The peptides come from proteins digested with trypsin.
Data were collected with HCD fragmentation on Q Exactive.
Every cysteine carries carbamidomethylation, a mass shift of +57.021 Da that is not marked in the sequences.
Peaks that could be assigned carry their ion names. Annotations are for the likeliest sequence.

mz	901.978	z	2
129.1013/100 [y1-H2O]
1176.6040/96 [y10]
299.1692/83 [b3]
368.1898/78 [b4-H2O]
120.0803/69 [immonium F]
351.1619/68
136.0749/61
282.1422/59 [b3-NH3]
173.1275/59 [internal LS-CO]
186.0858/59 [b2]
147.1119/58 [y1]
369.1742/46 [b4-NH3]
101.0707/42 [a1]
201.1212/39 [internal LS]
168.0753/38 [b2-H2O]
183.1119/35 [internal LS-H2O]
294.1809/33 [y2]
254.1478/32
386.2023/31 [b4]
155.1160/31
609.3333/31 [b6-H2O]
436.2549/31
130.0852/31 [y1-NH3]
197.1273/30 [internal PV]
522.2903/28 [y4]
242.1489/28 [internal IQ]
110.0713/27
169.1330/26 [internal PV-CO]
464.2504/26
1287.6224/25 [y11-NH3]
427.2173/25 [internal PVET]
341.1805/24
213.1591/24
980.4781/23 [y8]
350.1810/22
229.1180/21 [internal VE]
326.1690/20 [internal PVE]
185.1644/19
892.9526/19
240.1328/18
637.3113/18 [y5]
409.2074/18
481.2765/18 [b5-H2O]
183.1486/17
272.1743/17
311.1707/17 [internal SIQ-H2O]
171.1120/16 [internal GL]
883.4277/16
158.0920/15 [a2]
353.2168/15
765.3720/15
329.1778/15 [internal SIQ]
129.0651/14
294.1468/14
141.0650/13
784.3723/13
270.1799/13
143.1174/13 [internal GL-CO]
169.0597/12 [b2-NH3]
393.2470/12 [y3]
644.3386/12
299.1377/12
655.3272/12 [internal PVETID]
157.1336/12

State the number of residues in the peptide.
Length: 16 residues.

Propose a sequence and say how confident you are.
QGLSIQPVETIDEVFK
Match probability: 0.99

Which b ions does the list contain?
b2, b3 and b4.

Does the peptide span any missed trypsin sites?
Missed sites: 0.

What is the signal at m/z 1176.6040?
mz=1176.6040; ion=y10; description=the last 10 residues (PVETIDEVFK), charge 1+